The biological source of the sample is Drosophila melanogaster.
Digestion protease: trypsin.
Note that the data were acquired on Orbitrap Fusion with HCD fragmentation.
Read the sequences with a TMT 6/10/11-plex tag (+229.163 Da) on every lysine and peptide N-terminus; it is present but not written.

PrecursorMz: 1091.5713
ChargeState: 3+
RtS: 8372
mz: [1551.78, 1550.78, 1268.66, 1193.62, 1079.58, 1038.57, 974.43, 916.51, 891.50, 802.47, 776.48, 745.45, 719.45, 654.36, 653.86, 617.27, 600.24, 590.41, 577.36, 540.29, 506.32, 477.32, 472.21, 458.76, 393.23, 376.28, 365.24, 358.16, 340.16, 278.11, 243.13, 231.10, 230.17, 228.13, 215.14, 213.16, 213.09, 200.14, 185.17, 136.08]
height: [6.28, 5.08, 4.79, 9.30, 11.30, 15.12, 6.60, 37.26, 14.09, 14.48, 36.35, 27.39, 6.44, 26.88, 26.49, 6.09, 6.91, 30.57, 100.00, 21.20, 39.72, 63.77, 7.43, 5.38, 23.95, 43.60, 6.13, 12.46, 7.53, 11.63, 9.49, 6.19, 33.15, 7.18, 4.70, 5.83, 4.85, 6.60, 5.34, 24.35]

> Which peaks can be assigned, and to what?
- y1 +K, 376.28
- y2 +T, 477.32
- y3 +I, 590.41
- y4 +E, 719.45
- y5 +G, 776.48
- y6 +D, 891.50
- y7 +F, 1038.57
- y9 +TE, 1268.66
- b1 +Y, 393.23
- b2 +I, 506.32
- b3 +A, 577.36
- b5 +PA, 745.45
- b6 +G, 802.47
- b7 +N, 916.51
- b8 +Y, 1079.58
- b9 +N, 1193.62
- b12 +LED, 1550.78
- a1, 365.24
- int. IV-CO, 185.17
- int. NL-CO, 200.14
- int. ET-H2O, 213.09
- int. IV, 213.16
- int. IT, 215.14
- int. NL, 228.13
- int. ET, 231.10
- int. LE, 243.13
- int. NY, 278.11
- int. PAGN, 340.16
- int. LED, 358.16
- int. NLED, 472.21
- int. PAGNYN, 617.27
- imm(Y), 136.08
- tag ion, 230.17
- b12 isotope, 1551.78

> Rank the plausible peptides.
YIAPAGNYNLEDIVLETEFDGEITK (confidence 99%)

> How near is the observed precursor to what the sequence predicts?
Calculated m/z 1091.5708 implies an error of +0.5 ppm.

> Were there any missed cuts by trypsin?
None.

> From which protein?
V-type proton ATPase catalytic subunit A isoform 1 (Vha68-1, P48602), residues 175 to 199.

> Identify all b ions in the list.
b1, b2, b3, b5, b6, b7, b8, b9 and b12.